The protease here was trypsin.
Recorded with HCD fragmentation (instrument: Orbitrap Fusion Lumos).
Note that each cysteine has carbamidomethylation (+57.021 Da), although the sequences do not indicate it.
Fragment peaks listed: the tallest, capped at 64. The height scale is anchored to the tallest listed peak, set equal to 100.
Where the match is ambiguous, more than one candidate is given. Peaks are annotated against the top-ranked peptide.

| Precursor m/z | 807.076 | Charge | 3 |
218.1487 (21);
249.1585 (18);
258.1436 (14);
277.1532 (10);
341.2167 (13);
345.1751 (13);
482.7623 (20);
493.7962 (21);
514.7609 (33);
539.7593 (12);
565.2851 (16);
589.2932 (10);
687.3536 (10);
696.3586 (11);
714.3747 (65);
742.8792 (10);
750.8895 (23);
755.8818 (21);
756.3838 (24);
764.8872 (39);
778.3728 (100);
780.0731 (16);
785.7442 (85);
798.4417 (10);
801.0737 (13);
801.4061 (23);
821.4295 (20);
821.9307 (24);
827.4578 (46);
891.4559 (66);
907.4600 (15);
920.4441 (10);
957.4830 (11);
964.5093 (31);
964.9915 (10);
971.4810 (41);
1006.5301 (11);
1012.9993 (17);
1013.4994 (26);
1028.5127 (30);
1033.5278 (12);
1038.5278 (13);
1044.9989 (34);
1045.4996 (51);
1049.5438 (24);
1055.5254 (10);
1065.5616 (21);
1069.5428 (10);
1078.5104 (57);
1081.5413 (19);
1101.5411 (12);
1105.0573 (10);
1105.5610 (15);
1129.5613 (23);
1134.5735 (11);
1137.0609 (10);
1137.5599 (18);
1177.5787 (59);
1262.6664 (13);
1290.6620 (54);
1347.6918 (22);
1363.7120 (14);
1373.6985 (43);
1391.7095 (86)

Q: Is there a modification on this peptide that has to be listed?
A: Yes, oxidation on M19.

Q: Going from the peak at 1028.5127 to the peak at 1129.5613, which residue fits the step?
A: gap=101.0486; residue=threonine (T); residue mass=101.0477

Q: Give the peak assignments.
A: 218.1487 -> y2; 778.3728 -> y7; 891.4559 -> y8; 1028.5127 -> y9; 514.7609 -> y9++; 1129.5613 -> y10; 565.2851 -> y10++; 1081.5413 -> y19++; 258.1436 -> b3; 345.1751 -> b4; 1078.5104 -> b10; 539.7593 -> b10++; 1177.5787 -> b11; 589.2932 -> b11++; 1290.6620 -> b12; 1391.7095 -> b13; 696.3586 -> b13++; 764.8872 -> b14++; 821.4295 -> b15++; 971.4810 -> b18++; 1044.9989 -> b19++; 1101.5411 -> b20++; 1137.0609 -> b21++; 714.3747 -> y7-CH4SO; 827.4578 -> y8-CH4SO; 482.7623 -> y9-CH4SO++; 1065.5616 -> y10-CH4SO; 1049.5438 -> y19-CH4SO++; 1373.6985 -> b13-H2O; 687.3536 -> b13-H2O++; 755.8818 -> b14-H2O++; 1262.6664 -> a12; 1363.7120 -> a13; 785.7442 -> parent-CH4SO+++; 801.0737 -> parent-H2O+++; 801.4061 -> parent-NH3+++; 756.3838 -> b14-H2O++ isotope; 821.9307 -> b15++ isotope; 1045.4996 -> b19++ isotope; 1137.5599 -> b21++ isotope

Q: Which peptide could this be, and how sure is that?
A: SGISFVDRSEVLTHIGNEM(+15.99)LAK
Estimated probability: 99%

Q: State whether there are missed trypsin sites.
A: 1 left uncut: after R8.

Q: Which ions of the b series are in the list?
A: b3, b4, b10, b11, b12, b13, b14, b15, b18, b19, b20 and b21.

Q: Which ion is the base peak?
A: The ion at m/z 778.3728 is y7, corresponding to the last 7 residues (GNEMLAK), charge 1+.